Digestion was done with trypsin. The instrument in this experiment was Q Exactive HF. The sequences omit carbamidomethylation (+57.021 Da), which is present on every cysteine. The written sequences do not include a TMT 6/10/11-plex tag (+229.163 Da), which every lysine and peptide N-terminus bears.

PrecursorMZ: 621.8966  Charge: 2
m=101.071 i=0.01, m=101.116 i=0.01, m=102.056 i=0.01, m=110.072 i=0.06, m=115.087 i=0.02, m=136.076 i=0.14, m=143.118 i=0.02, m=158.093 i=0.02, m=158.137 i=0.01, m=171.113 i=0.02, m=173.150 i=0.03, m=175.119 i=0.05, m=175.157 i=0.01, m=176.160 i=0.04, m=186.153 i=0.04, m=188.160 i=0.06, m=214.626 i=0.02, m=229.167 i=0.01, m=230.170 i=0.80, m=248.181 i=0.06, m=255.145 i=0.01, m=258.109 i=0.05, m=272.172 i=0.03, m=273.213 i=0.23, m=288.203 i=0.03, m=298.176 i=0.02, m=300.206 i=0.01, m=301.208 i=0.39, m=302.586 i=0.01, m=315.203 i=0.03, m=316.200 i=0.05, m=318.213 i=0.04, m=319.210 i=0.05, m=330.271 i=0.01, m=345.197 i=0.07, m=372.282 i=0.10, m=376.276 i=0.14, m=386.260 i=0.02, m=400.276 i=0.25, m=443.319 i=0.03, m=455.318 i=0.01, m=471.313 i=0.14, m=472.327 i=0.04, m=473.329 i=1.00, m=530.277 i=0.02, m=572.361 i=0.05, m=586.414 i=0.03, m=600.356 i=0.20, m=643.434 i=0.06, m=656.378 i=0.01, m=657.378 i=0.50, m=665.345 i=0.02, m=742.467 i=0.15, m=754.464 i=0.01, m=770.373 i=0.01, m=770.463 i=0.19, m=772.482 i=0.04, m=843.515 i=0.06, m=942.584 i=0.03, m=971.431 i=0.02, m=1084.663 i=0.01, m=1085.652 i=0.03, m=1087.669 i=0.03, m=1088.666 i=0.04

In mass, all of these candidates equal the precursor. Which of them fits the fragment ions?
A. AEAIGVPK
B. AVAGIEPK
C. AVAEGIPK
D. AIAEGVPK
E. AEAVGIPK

Answer: C
Ion matches (b and y): 5 for A, 9 for B, 13 for C, 5 for D and 9 for E.

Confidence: firm
Interpreted peaks:
m/z 376.28: y1
m/z 473.33: y2
m/z 586.41: y3
m/z 643.43: y4
m/z 772.48: y5
m/z 843.52: y6
m/z 942.58: y7
m/z 301.21: b1
m/z 400.28: b2
m/z 471.31: b3
m/z 600.36: b4
m/z 657.38: b5
m/z 770.46: b6
m/z 455.32: y2-H2O
m/z 754.46: y5-H2O
m/z 273.21: a1
m/z 372.28: a2
m/z 443.32: a3
m/z 572.36: a4
m/z 742.47: a6
m/z 143.12: int. VA-CO
m/z 171.11: int. VA
m/z 258.11: int. AEG
m/z 102.06: imm E
m/z 230.17: intact tag